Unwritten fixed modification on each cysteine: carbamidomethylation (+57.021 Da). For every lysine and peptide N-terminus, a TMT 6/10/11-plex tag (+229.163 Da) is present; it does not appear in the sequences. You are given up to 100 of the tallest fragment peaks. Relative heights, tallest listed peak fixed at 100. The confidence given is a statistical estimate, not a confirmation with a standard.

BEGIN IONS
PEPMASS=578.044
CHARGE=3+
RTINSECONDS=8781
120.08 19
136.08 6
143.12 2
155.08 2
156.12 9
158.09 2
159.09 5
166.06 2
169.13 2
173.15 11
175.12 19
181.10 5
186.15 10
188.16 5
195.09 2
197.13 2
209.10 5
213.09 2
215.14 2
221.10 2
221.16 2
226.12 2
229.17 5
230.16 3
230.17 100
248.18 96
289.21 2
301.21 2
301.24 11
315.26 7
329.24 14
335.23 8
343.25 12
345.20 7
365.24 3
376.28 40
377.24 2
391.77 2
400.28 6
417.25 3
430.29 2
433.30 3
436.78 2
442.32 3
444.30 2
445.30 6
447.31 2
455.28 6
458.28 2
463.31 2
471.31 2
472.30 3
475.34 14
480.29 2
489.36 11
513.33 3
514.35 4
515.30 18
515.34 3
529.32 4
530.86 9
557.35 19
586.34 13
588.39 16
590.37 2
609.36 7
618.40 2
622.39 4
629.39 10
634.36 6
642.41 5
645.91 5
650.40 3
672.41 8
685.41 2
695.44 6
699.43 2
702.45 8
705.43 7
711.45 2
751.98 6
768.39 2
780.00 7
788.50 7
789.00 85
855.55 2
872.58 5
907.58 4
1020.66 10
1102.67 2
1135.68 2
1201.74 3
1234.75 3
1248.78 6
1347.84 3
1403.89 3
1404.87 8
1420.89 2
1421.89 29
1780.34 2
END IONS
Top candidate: VIDLKSELK
Est. probability: 99%
Molecular formula: C71[13C]12H145N14[15N]3O21
Matched intensity: 28%
Protein match: SAFB-like transcription modulator (SLTM, Q9NWH9)
Location: 27-35
Precursor neutral mass: 1731.110 Da
Order not shown by the fragments: L4-K5
Identified fragments:
* 376.28 = y1 +K
* 489.36 = y2 +L
* 618.40 = y3 +E
* 705.43 = y4 +S
* 588.39 = y6^2 +LK
* 645.91 = y7^2 +D
* 1403.89 = y8 +I
* 702.45 = y8^2
* 329.24 = b1 +V
* 442.32 = b2 +I
* 557.35 = b3 +D
* 514.35 = b5^2 +LK
* 622.39 = b7^2 +SE
* 301.24 = a1
* 230.17 = tag ion

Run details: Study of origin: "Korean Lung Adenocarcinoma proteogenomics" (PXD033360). The biological material was derived from Homo sapiens. Conditions of this sample: material: lung tissue; clinical group: never-smoker lung adenocarcinoma without EGFR or ALK alteration; extract: tryptic peptides, high-pH reversed-phase fraction, global proteome; fraction: 20. The protein sample was treated with trypsin for digestion. Setup: Q Exactive, HCD.